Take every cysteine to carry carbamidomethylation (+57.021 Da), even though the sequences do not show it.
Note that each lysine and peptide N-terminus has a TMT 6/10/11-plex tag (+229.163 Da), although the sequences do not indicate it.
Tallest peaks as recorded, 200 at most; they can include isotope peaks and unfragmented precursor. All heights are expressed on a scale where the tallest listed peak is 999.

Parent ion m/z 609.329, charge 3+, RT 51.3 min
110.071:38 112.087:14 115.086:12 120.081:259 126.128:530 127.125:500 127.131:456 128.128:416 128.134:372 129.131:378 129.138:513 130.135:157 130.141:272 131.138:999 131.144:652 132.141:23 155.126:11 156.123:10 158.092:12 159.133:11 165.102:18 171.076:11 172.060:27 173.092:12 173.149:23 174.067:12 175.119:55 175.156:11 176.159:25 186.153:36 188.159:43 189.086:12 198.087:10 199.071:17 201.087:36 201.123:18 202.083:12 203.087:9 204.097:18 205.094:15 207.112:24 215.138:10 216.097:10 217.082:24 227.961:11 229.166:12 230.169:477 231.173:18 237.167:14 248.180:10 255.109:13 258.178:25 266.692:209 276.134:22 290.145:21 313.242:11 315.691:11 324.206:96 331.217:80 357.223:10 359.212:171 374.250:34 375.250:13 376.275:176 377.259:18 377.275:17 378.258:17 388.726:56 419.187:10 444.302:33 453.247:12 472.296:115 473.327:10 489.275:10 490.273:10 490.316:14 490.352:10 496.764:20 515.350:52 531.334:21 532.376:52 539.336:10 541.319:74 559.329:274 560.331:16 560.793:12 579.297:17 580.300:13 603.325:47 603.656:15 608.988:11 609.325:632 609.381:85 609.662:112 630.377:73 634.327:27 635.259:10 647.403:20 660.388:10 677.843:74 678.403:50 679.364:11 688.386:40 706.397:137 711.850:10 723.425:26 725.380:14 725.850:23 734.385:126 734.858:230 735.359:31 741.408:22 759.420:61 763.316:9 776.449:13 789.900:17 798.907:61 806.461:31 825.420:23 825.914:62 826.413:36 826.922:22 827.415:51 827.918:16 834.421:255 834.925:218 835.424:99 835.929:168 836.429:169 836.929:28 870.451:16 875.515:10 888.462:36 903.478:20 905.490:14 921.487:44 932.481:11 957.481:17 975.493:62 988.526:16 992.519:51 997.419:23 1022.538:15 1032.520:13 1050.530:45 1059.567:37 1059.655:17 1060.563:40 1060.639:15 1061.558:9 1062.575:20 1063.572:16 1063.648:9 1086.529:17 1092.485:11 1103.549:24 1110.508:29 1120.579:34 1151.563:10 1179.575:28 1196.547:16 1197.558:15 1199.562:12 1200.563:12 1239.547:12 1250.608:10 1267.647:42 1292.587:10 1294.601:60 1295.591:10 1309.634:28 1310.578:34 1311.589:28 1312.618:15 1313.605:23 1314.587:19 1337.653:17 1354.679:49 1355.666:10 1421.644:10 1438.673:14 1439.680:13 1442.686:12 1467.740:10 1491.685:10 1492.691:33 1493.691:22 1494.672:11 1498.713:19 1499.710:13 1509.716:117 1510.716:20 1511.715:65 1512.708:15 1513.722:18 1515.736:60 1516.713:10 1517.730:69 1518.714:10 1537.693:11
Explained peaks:
- y1+, 376.275
- y2+, 532.376
- y2++, 266.692
- y3+, 647.403
- y3++, 324.206
- y4+, 776.449
- y4++, 388.726
- y5+, 905.490
- y5++, 453.247
- y6+, 992.519
- y6++, 496.764
- y7+, 1120.579
- y7++, 560.793
- y8+, 1267.647
- y8++, 634.327
- y9+, 1354.679
- y9++, 677.843
- y10++, 734.385
- b1+, 359.212
- b2+, 472.296
- b3+, 559.329
- b4+, 706.397
- b6+, 921.487
- b7+, 1050.530
- b8+, 1179.575
- b9+, 1294.601
- b10++, 725.850
- y2-NH3+, 515.350
- y2-NH3++, 258.178
- y3-NH3+, 630.377
- y3-NH3++, 315.691
- y4-NH3+, 759.420
- y5-NH3+, 888.462
- y6-NH3+, 975.493
- y7-NH3+, 1103.549
- y9-NH3+, 1337.653
- y10-H2O++, 725.380
- b3-H2O+, 541.319
- b4-H2O+, 688.386
- b6-H2O+, 903.478
- b7-H2O+, 1032.520
- a1+, 331.217
- a2+, 444.302
- a3+, 531.334
- a4+, 678.403
- a7+, 1022.538
- prec-H2O+++, 603.325
- prec+++, 609.325
- internal-SE-CO, 189.086
- internal-QS-H2O, 198.087
- internal-SE-H2O, 199.071
- internal-LS, 201.123
- internal-QS, 216.097
- internal-SE, 217.082
- internal-FQ, 276.134
- immonium R-NH3, 112.087
- immonium F, 120.081
- cleaved tag, 230.169
- reporter ion, 126.128
- reporter ion, 127.125
- reporter ion, 127.131
- reporter ion, 128.128
- reporter ion, 128.134
- reporter ion, 129.131
- reporter ion, 129.138
- reporter ion, 130.135
- reporter ion, 130.141
- reporter ion, 131.138
- reporter ion, 131.144
- reporter ion 13C, 132.141
- cleaved tag 13C, 231.173
- y1+ 13C, 377.275
- b3+ 13C, 560.331
- prec-H2O+++ 13C, 603.656
- prec+++ 13C, 609.662
Peptide call: ELSFQSEEDRK
Match confidence: 0.99
Next best: nothing close
Modifications: only the fixed ones
Monoisotopic mass: 1824.9623 Da
Bond coverage: 10 of 10
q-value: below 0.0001

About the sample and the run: The sample comes from Drosophila melanogaster. The study asks how the Cul4-DDB1 substrate receptor BRWD3 controls H3K4 methylation in Drosophila. Anti-HA immunoprecipitates from embryos expressing BRWD3-HA and from Oregon-R control embryos (three biological replicates each) were TMT-labelled, pooled and analysed together to find BRWD3 interactors. Sample details: material: embryos; time: 18-24 h after egg laying; extract: anti-HA immunoprecipitation; mixed conditions: BRWD3-HA IP and Oregon-R control IP, 3 replicates each. The digestion used trypsin. Fragmentation was carried out by HCD, with Orbitrap Fusion as the instrument.